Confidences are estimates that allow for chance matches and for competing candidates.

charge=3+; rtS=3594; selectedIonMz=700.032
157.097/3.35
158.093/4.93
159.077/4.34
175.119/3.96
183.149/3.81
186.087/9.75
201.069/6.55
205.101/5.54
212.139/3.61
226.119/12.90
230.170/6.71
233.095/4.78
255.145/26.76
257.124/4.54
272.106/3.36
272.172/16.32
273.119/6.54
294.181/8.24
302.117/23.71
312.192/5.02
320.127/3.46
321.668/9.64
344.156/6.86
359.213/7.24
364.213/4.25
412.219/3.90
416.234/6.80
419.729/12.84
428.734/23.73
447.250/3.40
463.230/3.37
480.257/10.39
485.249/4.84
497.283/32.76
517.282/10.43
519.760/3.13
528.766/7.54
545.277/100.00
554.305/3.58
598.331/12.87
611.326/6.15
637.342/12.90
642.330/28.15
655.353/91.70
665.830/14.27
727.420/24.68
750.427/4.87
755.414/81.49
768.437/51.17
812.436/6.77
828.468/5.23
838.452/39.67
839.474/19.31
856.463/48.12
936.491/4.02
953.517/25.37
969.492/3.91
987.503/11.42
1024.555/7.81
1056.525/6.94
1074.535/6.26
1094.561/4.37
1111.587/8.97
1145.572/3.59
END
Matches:
1. (+229.16)-EGEPITMSANAIGTPQPR: 99%
PTMs: a TMT 6/10/11-plex tag on the N-terminus
Calculated mass: 2097.0727 Da
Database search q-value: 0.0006
Protein match: Titin (sls, Q9I7U4)
Residues: 484-501
Precursor neutral mass: 2097.074 Da
Order not fixed by the main ion series: P15-Q16
Matched peaks: {"y1-NH3+": 158.093, "internal SA": 159.077, "y1+": 175.119, "internal AN": 186.087, "internal TM-CO": 205.101, "internal PQ": 226.119, "intact tag": 230.170, "internal TM": 233.095, "y2-NH3+": 255.145, "internal ANA": 257.124, "y2+": 272.172, "internal SAN": 273.119, "internal PIT-H2O": 294.181, "internal TMS-H2O": 302.117, "internal PIT": 312.192, "internal TMS": 320.127, "internal SANA": 344.156, "b1+": 359.213, "b2+": 416.234, "y4-NH3+": 480.257, "y4+": 497.283, "a3+": 517.282, "b3+": 545.277, "y5+": 598.331, "y6-H2O+": 637.342, "b4+": 642.330, "y6+": 655.353, "a5+": 727.420, "y7-H2O+": 750.427, "b5+": 755.414, "y7+": 768.437, "a6+": 828.468, "b6-H2O+": 838.452, "y8+": 839.474, "b6+": 856.463, "y9-NH3+": 936.491, "y9+": 953.517, "b7-H2O+": 969.492, "b7+": 987.503, "y10+": 1024.555, "b8-H2O+": 1056.525, "b8+": 1074.535, "y11-NH3+": 1094.561, "y11+": 1111.587, "b9+": 1145.572}

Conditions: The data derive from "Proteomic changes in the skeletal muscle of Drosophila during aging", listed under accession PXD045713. The origin of the sample is Drosophila melanogaster. Conditions of this sample: run type: fraction series; strain: w1118; material: thorax (skeletal muscle), male; mixed conditions: age 1 week and 8 weeks; fraction: 7. Peptides were generated by digestion with trypsin. Setup: Orbitrap Fusion, HCD.